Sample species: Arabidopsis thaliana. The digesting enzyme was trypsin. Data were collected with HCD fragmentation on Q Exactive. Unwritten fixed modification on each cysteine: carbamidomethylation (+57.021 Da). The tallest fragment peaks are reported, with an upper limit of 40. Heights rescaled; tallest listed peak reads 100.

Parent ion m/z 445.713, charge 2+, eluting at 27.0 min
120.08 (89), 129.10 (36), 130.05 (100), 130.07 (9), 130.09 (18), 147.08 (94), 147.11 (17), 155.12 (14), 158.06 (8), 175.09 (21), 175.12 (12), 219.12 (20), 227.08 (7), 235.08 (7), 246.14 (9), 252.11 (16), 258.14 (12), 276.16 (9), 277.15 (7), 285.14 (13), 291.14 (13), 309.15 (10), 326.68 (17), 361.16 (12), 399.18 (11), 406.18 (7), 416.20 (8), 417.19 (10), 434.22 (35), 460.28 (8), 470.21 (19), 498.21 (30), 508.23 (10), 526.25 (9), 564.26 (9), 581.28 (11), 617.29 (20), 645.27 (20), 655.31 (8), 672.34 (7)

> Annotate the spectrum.
y1 +Q 147.08; y2 +V 246.14; b3 +M[Oxidation]VN 361.16; b4 +H 498.21; b5 +F 645.27; y1-NH3 130.05; b4-CH4SO 434.22; b5-CH4SO 581.28; a2 219.12; a4 470.21; a5 617.29; NH internal 252.11; HF internal 285.14; NHF internal 399.18; immonium F 120.08

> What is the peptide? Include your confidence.
M[Oxidation]VNHFVQ
How sure: 0.95

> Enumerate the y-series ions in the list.
y1 and y2.

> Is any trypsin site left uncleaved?
No site was missed.

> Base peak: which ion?
Ion y1-NH3 is the peak at m/z 130.05: the last residue (Q), charge 1+ after loss of ammonia.

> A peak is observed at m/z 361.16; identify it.
That peak, m/z 361.16, is b3: the first 3 residues (MVN), charge 1+.